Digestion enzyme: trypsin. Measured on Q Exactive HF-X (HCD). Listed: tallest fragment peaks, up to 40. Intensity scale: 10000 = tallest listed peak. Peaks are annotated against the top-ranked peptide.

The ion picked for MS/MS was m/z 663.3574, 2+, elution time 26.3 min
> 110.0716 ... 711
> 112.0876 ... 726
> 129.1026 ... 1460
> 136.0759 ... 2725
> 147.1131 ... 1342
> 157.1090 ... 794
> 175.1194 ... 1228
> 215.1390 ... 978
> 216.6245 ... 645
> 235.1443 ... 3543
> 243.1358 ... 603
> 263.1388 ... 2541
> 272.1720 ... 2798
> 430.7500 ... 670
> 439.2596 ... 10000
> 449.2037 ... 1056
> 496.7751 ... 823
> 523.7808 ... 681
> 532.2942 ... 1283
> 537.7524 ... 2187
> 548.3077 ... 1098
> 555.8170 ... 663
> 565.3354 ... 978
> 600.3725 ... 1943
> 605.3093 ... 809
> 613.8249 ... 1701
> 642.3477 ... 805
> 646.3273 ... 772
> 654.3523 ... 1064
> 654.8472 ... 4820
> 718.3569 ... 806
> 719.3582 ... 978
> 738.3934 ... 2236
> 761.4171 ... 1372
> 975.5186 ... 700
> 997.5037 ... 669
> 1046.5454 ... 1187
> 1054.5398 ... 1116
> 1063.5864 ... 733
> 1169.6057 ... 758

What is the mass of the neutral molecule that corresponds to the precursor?
Neutral mass: 1324.700 Da; formula: (m/z − 1.00728) × 2.

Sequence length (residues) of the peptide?
It has 11 residues.

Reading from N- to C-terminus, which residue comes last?
Arginine [R].

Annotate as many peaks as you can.
y1 = 175.1194 | y2 = 272.1720 | y4 = 565.3354 | y7²⁺ = 439.2596 | y8²⁺ = 496.7751 | y9 = 1063.5864 | y9²⁺ = 532.2942 | y10²⁺ = 613.8249 | b2 = 263.1388 | b4 = 449.2037 | b9 = 1054.5398 | y1-H2O = 157.1090 | y4-NH3 = 548.3077 | y6-NH3 = 761.4171 | y7-NH3²⁺ = 430.7500 | y8-NH3 = 975.5186 | y9-NH3 = 1046.5454 | y9-NH3²⁺ = 523.7808 | y10-NH3²⁺ = 605.3093 | a2 = 235.1443 | precursor-H2O²⁺ = 654.3523 | precursor-NH3²⁺ = 654.8472 | imm H = 110.0716 | imm R-NH3 = 112.0876 | imm Y = 136.0759

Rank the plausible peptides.
VYADVNVHRPR (confident, 99%)